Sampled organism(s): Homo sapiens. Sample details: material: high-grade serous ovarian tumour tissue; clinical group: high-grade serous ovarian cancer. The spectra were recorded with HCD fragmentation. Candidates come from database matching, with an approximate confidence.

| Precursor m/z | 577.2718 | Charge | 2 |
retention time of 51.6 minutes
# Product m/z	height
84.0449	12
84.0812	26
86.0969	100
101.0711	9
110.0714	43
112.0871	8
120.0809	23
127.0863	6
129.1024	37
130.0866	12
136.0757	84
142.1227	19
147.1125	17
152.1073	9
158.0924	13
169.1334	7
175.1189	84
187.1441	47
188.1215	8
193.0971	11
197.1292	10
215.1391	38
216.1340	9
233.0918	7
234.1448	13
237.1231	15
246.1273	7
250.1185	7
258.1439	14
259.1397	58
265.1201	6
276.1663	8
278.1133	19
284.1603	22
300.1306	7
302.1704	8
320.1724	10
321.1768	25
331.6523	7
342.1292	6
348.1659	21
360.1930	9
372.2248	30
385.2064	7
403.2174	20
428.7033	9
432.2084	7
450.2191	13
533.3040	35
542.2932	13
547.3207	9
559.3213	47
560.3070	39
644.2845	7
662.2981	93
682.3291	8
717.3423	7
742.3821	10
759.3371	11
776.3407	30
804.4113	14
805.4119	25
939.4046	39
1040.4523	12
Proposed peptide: LTYNPDESSK (prob. 0.99)
PTMs: none
Elemental formula: C49H76N12O20
Backbone bonds with an ion: 8 of 9
Source protein: Fibrinogen gamma chain (FGG, P02679)
Location: 92-101
Species: Homo sapiens
Order not shown by the fragments: P5-D6
Annotated peaks:
86.0969	imm(L/I)
662.2981	y6
136.0757	imm(Y)
187.1441	a2
939.4046	y8
215.1391	b2
129.1024	y1-H2O
776.3407	y7
84.0812	imm(K-NH3)
321.1768	y3
278.1133	int YN
147.1125	y1
237.1231	int TY-CO
450.2191	y4
234.1448	y2
84.0449	imm(E-H2O)
130.0866	y1-NH3
1040.4523	y9
197.1292	b2-H2O
216.1340	y2-H2O
360.1930	b3-H2O
331.6523	y6++
432.2084	y4-H2O
644.2845	y6-H2O
250.1185	int YN-CO
342.1292	int PDE
265.1201	int TY